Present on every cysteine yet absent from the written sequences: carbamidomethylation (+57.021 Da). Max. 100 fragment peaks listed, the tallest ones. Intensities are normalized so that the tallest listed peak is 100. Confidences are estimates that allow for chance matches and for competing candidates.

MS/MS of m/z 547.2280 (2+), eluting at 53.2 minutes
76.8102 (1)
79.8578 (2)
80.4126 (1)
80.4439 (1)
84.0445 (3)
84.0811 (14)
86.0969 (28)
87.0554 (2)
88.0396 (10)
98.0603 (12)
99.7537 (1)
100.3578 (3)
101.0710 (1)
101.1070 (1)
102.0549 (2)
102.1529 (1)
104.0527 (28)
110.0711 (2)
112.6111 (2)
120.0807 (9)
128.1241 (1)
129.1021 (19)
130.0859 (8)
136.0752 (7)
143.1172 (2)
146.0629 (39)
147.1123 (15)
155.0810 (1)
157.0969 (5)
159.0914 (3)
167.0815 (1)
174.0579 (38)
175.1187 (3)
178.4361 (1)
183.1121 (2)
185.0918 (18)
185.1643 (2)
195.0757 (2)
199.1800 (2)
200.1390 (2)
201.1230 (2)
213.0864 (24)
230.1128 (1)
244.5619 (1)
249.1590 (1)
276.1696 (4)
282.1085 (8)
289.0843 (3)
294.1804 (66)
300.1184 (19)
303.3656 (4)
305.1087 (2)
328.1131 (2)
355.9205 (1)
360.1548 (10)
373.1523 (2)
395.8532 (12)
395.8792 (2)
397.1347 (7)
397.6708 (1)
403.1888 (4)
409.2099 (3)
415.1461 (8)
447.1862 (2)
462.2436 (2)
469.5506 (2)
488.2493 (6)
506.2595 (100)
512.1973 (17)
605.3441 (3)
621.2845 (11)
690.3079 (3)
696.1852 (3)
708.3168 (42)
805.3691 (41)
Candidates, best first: {"[+42.0106]-MDPSDPDFK": "99%"}
Monoisotopic mass: 1092.4434 Da; Error: -1.8 ppm; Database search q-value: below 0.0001
Ion assignments: 84.0811 immonium K-NH3, 88.0396 immonium D, 101.1070 immonium K, 104.0527 immonium M, 120.0807 immonium F, 129.1021 y1-H2O, 130.0859 y1-NH3, 146.0629 a1, 147.1123 y1, 157.0969 PS-CO internal, 167.0815 PS-H2O internal, 174.0579 b1, 185.0918 PS internal, 213.0864 DP internal, 276.1696 y2-H2O, 282.1085 DPS-H2O internal, 289.0843 b2, 294.1804 y2, 300.1184 DPS internal, 328.1131 DPD internal, 360.1548 PDF internal, 403.1888 y7++, 409.2099 y3, 415.1461 DPSD internal, 488.2493 y4-H2O, 506.2595 y4, 512.1973 PSDPD internal, 621.2845 y5, 690.3079 y6-H2O, 708.3168 y6, 805.3691 y7

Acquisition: organism=Schistosoma mansoni. Sample conditions: material: esophageal fragment of adult worm; time: adult, 45 days after mouse infection. Cleavage enzyme: trypsin. Instrument for these spectra: Q Exactive HF.